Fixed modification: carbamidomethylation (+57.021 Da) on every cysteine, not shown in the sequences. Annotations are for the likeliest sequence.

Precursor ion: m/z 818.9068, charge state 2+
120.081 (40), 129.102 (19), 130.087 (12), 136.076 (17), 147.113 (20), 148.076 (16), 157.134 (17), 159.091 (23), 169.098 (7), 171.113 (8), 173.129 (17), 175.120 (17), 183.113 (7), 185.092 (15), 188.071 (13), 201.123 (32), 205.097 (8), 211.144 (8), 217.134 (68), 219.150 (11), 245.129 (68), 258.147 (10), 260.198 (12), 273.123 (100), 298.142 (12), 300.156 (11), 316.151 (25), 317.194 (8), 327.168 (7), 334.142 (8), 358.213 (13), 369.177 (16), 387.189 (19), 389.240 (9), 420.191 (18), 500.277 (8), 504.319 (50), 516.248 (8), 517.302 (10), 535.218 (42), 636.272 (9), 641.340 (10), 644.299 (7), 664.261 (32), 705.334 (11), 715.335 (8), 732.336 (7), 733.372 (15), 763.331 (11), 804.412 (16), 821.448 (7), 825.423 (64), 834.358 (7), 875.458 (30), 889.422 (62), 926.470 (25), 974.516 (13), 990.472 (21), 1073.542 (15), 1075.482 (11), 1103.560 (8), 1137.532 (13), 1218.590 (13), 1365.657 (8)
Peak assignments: y1 +R at 175.120 | y6 at 705.334 | y8 +PS at 889.422 | y9 +T at 990.472 | y10 +F at 1137.532 | b2 +IS at 201.123 | b5 +LDA at 500.277 | y6-CH4SO at 641.340 | y8-CH4SO at 825.423 | y9-CH4SO at 926.470 | y10-CH4SO at 1073.542 | b2-H2O at 183.113 | a2 at 173.129 | Imm-F at 120.081
Candidates: {"ISLDAFTPSPGM(ox)QTR": "85%"}
Backbone bonds with an ion: 6 of 14; From protein: PH domain-containing protein (CELE_F42C5.9, Q20329); Protein positions: 411-425; Taxon: Caenorhabditis elegans; Measured neutral mass: 1635.799 Da; Order not shown by the fragments: I1-S2, L3-A5, P8-S9, P10-T14

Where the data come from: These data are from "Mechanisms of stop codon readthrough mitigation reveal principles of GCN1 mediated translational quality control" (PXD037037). Species listed for the study: Caenorhabditis elegans and Homo sapiens. Peptides were generated by digestion with trypsin. Mass spectrometer: Q Exactive HF. Fragmentation method: HCD.